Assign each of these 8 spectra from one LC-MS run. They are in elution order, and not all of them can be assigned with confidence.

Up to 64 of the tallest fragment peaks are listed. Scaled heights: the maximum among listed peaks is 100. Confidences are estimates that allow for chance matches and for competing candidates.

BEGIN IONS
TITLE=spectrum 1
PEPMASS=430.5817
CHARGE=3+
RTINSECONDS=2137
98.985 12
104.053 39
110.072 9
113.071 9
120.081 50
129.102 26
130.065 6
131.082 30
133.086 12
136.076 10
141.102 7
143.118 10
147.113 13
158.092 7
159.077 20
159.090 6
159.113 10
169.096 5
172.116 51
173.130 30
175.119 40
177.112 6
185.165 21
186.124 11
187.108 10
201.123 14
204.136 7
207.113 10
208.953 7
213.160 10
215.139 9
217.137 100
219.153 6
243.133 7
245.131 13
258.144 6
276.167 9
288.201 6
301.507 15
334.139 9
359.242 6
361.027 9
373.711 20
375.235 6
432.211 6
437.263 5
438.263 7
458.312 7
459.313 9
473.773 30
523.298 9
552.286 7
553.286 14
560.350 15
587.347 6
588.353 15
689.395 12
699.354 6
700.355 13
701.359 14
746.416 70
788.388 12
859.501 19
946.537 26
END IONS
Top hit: MIVSLGEK[Carbamidomethyl]VTR
Conf.: 75%
Not ruled out: another sequence or form [25%]
Precursor neutral mass: 1288.723 Da
Peak labels: 104.053 = imm(M); 158.092 = y_1-NH3; 159.113 = internal-VS-CO; 169.096 = internal-VS-H2O; 173.130 = internal-SL-CO; 175.119 = y_1; 185.165 = internal-IV-CO; 187.108 = internal-VS; 201.123 = internal-SL; 213.160 = internal-IV; 217.137 = a_2; 245.131 = b_2; 258.144 = internal-SLG; 276.167 = y_2; 373.711 = y_6^2; 375.235 = y_3; 473.773 = y_8^2; 523.298 = y_9^2; 560.350 = y_4; 689.395 = y_5; 746.416 = y_6; 859.501 = y_7; 946.537 = y_8

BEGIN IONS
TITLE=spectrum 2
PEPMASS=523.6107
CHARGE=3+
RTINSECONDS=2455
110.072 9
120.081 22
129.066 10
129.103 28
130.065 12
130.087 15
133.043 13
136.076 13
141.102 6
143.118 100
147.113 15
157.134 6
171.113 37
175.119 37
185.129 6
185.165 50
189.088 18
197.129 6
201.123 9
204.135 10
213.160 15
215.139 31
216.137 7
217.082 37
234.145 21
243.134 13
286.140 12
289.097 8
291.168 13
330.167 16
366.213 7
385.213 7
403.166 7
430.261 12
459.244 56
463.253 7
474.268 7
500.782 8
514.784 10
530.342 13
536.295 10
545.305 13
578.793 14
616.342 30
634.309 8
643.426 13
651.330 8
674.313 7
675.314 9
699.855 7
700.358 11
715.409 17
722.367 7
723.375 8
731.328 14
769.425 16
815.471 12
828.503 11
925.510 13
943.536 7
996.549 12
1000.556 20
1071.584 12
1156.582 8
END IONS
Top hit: AVLEC[Carbamidomethyl]AGVH[Carbamidomethyl]DILSK
Conf.: 60%
Not ruled out: AVLEC[Carbamidomethyl]AGVHD[Carbamidomethyl]ILSK [15%]; another sequence or form [25%]
Precursor neutral mass: 1567.810 Da
Peak labels for the leading candidate: 110.072 = imm(H); 129.103 = y_1-H2O; 130.087 = y_1-NH3; 133.043 = imm(C(cam)); 143.118 = a_2; 147.113 = y_1; 171.113 = b_2; 216.137 = y_2-H2O; 234.145 = y_2; 289.097 = internal-C[Carbamidomethyl]AG; 385.213 = y_6^2; 403.166 = internal-LEC[Carbamidomethyl]; 463.253 = y_8^2; 578.793 = y_10^2; 634.309 = y_11-H2O^2; 699.855 = y_12^2; 700.358 = y_12^2 M+1; 769.425 = y_6; 925.510 = y_8; 996.549 = y_9; 1156.582 = y_10

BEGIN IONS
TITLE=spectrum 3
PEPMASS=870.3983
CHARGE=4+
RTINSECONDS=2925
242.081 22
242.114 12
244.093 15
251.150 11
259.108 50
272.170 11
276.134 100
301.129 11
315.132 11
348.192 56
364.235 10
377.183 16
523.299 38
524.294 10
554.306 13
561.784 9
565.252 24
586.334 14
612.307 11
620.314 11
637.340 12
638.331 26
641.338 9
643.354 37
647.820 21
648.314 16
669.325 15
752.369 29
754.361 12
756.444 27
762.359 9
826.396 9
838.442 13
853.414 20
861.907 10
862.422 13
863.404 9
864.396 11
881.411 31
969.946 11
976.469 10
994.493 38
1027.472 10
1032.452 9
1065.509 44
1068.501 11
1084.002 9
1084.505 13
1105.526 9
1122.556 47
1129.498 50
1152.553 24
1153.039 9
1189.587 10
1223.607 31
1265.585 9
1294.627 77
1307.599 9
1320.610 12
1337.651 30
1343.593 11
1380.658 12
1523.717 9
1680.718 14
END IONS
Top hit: FQTSANESFYHIDSEAGAWNTGAIENN[Deamidated]RGYK
Conf.: 45%
Not ruled out: FQTSANESFYHIDSEAGAWNTGALENN[Deamidated]RGYK [45%]; FQTSANESFYHIDSEAGAWNTGAIEN[Deamidated]NRGYK [10%]
Precursor neutral mass: 3477.564 Da
Peak labels for the leading candidate: 244.093 = internal-NE; 251.150 = internal-HI; 259.108 = b_2-NH3; 276.134 = b_2; 301.129 = internal-YH; 315.132 = internal-ANE; 377.183 = b_3; 523.299 = y_4; 561.784 = y_10^2; 612.307 = y_11^2; 638.331 = y_5; 669.325 = y_12^2; 752.369 = y_6; 762.359 = y_13^2; 826.396 = y_15^2; 853.414 = y_16-NH3^2; 861.907 = y_16^2; 863.404 = y_7-H2O; 864.396 = y_7-NH3; 881.411 = y_7; 969.946 = y_18^2; 976.469 = y_8-H2O; 994.493 = y_8; 1027.472 = y_19^2; 1068.501 = y_29^3; 1084.002 = y_20^2; 1084.505 = y_20^2 M+1; 1105.526 = y_10-NH3; 1122.556 = y_10; 1152.553 = y_21^2; 1223.607 = y_11; 1307.599 = y_23^2; 1320.610 = y_12-NH3; 1337.651 = y_12; 1523.717 = y_13

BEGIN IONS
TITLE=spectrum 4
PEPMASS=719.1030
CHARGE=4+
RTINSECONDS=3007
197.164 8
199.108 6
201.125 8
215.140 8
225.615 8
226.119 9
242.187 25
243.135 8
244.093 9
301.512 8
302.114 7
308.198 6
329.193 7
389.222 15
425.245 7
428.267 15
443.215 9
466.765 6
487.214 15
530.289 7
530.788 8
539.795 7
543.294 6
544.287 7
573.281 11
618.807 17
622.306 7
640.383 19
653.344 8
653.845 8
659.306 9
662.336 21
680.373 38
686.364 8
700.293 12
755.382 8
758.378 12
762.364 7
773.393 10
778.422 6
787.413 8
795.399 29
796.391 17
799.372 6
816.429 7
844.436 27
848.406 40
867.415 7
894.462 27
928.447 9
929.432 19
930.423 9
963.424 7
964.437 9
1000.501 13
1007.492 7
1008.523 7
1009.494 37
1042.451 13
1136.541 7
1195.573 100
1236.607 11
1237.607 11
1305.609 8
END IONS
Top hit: [Carbamidomethyl]-RIDMLSAYETTGELPPIPAHHPQQD
Conf.: 15%
Not ruled out: RIDM[Carbamidomethyl]LSAYETTGELPPIPAHHPQQD [10%]; RID[Carbamidomethyl]MLSAYETTGELPPIPAHHPQQD [5%]; another sequence or form [70%]
Precursor neutral mass: 2872.383 Da
Peak labels for the leading candidate: 244.093 = y_2-H2O; 308.198 = internal-LPP; 443.215 = internal-PAHH; 487.214 = y_4; 573.281 = b_4; 618.807 = y_11^2; 686.364 = b_5; 755.382 = b_6-H2O; 773.393 = b_6; 796.391 = b_21^3; 844.436 = b_7; 929.432 = y_8; 1007.492 = b_8; 1136.541 = b_9; 1236.607 = y_11; 1237.607 = b_10

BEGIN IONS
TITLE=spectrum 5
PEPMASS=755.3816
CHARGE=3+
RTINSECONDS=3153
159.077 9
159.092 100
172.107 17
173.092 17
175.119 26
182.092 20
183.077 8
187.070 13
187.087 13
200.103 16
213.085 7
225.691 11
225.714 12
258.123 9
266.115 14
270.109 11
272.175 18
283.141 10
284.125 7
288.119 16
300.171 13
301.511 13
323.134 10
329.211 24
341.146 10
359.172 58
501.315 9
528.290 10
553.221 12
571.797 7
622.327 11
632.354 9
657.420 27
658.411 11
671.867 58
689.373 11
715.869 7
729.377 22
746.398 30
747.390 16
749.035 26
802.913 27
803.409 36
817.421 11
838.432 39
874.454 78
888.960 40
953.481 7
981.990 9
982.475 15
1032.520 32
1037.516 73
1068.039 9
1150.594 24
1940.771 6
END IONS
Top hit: QATGETAFDVTSPWDGRLVGR isolated at M+1
Conf.: 99%
Bond coverage: 14 of 20
Precursor neutral mass: 2263.123 Da (M+1 peak)
Peak labels: 159.077 = internal-TG; 159.092 = imm(W); 172.107 = a_2; 173.092 = internal-AT; 175.119 = y_1; 182.092 = b_2-H2O; 183.077 = b_2-NH3; 187.070 = internal-GE; 200.103 = b_2; 270.109 = internal-TGE-H2O; 283.141 = b_3-H2O; 284.125 = b_3-NH3; 288.119 = internal-TGE; 329.211 = y_6^2; 341.146 = b_4-NH3; 528.290 = y_9^2; 571.797 = y_10^2; 622.327 = y_11^2; 657.420 = y_6; 671.867 = y_12^2; 729.377 = y_13^2; 749.035 = precursor-H2O^3; 802.913 = y_14^2; 803.409 = y_14^2 M+1; 838.432 = y_15^2; 888.960 = y_16^2; 953.481 = y_17^2; 981.990 = y_18^2; 1032.520 = y_19^2; 1068.039 = y_20^2

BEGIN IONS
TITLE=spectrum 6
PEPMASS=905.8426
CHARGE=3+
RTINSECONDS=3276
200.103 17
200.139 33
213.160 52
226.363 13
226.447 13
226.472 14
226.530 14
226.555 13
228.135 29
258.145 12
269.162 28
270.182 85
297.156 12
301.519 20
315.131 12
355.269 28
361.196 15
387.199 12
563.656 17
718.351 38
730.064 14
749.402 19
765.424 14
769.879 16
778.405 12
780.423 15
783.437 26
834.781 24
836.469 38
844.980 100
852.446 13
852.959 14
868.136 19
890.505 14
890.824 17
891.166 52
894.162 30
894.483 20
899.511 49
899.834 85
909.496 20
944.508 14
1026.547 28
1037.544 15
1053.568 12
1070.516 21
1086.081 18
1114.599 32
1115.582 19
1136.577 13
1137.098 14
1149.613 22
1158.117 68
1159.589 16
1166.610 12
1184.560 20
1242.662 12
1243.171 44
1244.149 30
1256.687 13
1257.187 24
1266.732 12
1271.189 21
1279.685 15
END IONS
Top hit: LVGLSGPSVTDRINRLEAAGVITGYR isolated at M+1
Conf.: 90%
Bond coverage: 8 of 25
Precursor neutral mass: 2714.506 Da (M+1 peak)
Peak labels: 200.103 = internal-AAG; 200.139 = internal-IN-CO; 213.160 = b_2; 228.135 = internal-IN; 258.145 = internal-GLS; 270.182 = b_3; 765.424 = y_7; 783.437 = b_15^2; 834.781 = y_24^3; 836.469 = y_8; 844.980 = y_15^2; 899.511 = precursor-H2O^3; 899.834 = precursor-NH3^3; 944.508 = y_17-NH3^2; 1026.547 = b_11; 1037.544 = y_19-NH3^2; 1053.568 = b_21^2; 1086.081 = y_20-NH3^2; 1114.599 = y_21-NH3^2; 1149.613 = y_11; 1158.117 = y_22-NH3^2; 1166.610 = y_22^2; 1242.662 = y_24-H2O^2; 1243.171 = y_24-NH3^2

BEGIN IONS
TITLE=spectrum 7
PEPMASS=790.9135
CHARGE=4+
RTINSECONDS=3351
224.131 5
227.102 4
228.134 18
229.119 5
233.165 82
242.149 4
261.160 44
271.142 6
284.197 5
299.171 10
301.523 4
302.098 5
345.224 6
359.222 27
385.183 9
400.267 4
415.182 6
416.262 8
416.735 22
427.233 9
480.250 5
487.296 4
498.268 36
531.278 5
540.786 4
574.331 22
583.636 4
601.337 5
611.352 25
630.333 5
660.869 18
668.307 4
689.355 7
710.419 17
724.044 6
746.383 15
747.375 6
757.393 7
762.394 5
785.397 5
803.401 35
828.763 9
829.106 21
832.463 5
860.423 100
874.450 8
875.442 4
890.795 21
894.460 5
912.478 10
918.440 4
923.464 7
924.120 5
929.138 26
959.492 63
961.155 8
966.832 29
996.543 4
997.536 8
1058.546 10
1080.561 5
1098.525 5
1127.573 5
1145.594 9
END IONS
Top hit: FLLDGELTTAGRHPQSDIFLDDVTVSRR isolated at M+2
Conf.: 90%
Bond coverage: 9 of 27
Precursor neutral mass: 3159.625 Da (M+2 peak)
Peak labels: 233.165 = a_2; 261.160 = b_2; 302.098 = internal-DGE; 359.222 = y_6^2; 415.182 = internal-LDGE; 416.735 = y_7^2; 601.337 = y_5-NH3; 660.869 = y_11^2; 746.383 = b_14-NH3^2; 757.393 = y_20^3; 828.763 = y_22^3; 832.463 = y_7; 874.450 = y_15^2; 890.795 = y_24^3; 929.138 = y_25^3; 966.832 = y_26^3

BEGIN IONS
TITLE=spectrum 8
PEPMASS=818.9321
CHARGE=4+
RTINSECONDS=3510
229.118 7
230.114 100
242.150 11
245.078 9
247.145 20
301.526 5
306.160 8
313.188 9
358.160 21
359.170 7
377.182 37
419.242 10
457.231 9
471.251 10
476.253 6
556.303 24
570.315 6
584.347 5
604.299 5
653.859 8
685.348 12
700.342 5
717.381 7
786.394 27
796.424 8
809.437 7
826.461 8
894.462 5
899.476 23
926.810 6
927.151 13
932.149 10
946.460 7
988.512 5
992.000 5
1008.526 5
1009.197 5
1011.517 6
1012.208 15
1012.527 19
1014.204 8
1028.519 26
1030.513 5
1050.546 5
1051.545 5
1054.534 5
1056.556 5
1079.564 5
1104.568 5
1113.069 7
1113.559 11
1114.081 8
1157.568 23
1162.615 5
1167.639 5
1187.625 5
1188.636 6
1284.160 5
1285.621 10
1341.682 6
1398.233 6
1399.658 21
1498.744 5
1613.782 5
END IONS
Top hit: TQFVLDELVNKEKLNVNQEELTEHLMR isolated at M+3
Conf.: 90%
Not ruled out: TQFVLDELVN[Deamidated]KEKLNVNQEELTEHLMR isolated at M+2 [5%]
Bond coverage: 18 of 26
Precursor neutral mass: 3271.699 Da (M+3 peak)
Peak labels for the leading candidate: 229.118 = y_5^3; 230.114 = b_2; 245.078 = internal-DE; 247.145 = internal-FV; 306.160 = y_2; 358.160 = internal-LDE; 359.170 = b_3-H2O; 377.182 = b_3; 419.242 = y_3; 457.231 = internal-VLDE; 476.253 = b_4; 556.303 = y_4; 685.348 = y_5; 700.342 = y_11^2; 786.394 = y_6; 894.462 = y_22^3; 899.476 = y_7; 932.149 = y_23^3; 992.000 = y_16^2; 1014.204 = y_25^3; 1028.519 = y_8; 1104.568 = y_18-NH3^2; 1113.069 = y_18^2; 1157.568 = y_9; 1162.615 = y_19^2; 1284.160 = b_22-H2O^2; 1285.621 = y_10; 1399.658 = y_11; 1498.744 = y_12

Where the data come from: The origin of the sample is Streptomyces peucetius subsp. caesius. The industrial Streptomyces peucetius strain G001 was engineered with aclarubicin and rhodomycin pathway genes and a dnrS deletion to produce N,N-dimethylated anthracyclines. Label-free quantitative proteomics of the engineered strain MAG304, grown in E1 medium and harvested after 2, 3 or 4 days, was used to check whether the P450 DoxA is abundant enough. The protein sample was treated with trypsin for digestion. Instrument: Q Exactive HF; fragmentation: HCD.